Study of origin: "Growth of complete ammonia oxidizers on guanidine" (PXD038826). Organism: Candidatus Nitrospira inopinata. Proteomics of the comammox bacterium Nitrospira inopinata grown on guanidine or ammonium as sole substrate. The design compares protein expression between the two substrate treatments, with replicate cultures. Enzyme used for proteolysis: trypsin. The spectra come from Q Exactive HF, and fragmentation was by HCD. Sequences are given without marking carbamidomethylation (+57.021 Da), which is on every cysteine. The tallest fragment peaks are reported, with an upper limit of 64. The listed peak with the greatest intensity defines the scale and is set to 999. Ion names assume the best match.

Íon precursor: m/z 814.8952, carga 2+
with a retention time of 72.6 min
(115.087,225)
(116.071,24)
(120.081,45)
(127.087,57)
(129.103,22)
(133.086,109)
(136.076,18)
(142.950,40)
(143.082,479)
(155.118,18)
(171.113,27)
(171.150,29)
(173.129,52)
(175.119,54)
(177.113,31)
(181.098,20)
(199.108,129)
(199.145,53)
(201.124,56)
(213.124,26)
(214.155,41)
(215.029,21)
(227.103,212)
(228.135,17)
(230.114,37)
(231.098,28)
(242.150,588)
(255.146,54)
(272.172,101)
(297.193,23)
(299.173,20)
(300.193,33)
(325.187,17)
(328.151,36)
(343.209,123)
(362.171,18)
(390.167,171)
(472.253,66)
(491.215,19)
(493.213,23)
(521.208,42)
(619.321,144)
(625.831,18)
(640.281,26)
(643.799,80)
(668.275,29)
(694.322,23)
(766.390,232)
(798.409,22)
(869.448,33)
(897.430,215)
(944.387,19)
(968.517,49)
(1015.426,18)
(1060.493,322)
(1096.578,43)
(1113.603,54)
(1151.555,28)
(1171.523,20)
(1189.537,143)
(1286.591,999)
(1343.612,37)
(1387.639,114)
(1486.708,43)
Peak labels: y1 at 175.119; y2 at 272.172; y3 at 343.209; y4 at 472.253; y5 at 619.321; y6 at 766.390; y7 at 897.430; y8 at 1060.493; y9 at 1189.537; y10 2+ at 643.799; y11 at 1387.639; y11 2+ at 694.322; y12 at 1486.708; b1 at 143.082; b2 at 242.150; y2-NH3 at 255.146; y9-H2O at 1171.523; b3-H2O at 325.187; a1 at 115.087; a2 at 214.155; internal-TP-CO at 171.113; internal-VT-CO at 173.129; internal-TP-H2O at 181.098; internal-TP at 199.108; internal-VT at 201.124; internal-PE at 227.103; internal-TPE at 328.151; internal-PEY at 390.167; internal-TPEY at 491.215; internal-PEYM at 521.208; internal-PEYMF at 668.275; immonium F at 120.081; immonium Y at 136.076
Putative peptide: (+43.01)-VVTPEYMFFEAPR, 0.85 or something unlisted, 0.15
Modifications: carbamylation on the N-terminus; Elemental formula: C76H109N17O21S; Calculated monoisotopic mass: 1627.7705 Da; Mass error: +3.3 ppm; From protein: 2-oxoglutarate:ferredoxin oxidoredutase alpha subunit (forA, A0A0S4KPW9); Precursor neutral mass: 1627.776 Da; Order not shown by the fragments: none